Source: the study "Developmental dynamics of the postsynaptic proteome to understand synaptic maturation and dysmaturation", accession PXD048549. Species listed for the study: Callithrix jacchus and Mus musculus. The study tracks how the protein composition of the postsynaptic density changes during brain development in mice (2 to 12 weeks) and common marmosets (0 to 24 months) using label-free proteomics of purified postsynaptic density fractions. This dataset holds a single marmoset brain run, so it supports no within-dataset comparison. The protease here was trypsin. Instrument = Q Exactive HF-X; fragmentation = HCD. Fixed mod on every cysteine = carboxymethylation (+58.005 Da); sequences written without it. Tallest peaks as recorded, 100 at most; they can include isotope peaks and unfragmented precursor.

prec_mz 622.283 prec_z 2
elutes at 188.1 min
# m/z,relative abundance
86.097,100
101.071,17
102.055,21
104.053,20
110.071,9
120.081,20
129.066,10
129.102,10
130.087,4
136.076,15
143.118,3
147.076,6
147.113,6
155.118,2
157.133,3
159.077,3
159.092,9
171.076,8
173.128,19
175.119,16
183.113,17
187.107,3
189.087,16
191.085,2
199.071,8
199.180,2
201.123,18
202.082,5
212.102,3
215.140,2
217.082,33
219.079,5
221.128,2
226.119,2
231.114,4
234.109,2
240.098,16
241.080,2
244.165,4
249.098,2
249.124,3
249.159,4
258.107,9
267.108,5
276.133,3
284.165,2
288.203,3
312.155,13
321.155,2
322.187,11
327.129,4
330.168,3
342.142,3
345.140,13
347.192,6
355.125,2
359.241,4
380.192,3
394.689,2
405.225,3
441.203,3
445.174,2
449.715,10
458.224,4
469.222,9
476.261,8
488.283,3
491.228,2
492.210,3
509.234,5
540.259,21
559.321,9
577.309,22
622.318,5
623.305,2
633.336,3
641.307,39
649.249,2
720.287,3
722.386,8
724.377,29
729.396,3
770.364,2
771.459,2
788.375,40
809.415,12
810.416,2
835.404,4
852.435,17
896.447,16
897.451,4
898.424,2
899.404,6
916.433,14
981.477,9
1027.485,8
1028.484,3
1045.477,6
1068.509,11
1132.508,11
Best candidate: TDMSSYAEALR (prob. 0.99)
Modified residues: none
Intensity explained: 33%
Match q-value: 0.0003
Neutral mass: 1242.551 Da
Specificity: one end was not made by the enzyme
Residues whose order the peaks leave open: T1-D2
Explained peaks:
86.097  L/I immonium
102.055  E immonium
104.053  M immonium
136.076  Y immonium
175.119  y1
189.087  a2
199.071  b2-H2O
217.082  b2
288.203  y2
359.241  y3
488.283  y4
559.321  y5
722.386  y6
809.415  y7
810.416  y7 isotope
896.447  y8
897.451  y8 isotope
1027.485  y9
1028.484  y9 isotope